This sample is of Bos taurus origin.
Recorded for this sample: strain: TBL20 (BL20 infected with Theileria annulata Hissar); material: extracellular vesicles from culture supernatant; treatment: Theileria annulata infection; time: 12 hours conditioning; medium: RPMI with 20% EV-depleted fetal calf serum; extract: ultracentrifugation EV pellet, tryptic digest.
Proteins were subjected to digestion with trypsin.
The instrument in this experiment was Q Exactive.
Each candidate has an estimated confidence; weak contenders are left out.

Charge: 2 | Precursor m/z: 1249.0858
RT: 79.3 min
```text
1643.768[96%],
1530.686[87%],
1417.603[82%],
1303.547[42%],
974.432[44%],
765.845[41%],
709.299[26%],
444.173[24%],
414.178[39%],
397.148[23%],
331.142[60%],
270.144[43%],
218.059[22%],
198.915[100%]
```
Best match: ADQELLMYSHDNIIC[+57.0215]GITSVAF - 0.60 / something else - 0.40
Fragment annotation: 444.173 b4; 1303.547 b11; 1417.603 b12; 709.299 b12++; 1530.686 b13; 765.845 b13++; 1643.768 b14; 218.059 internal C[+57.0215]G; 331.142 internal IC[+57.0215]G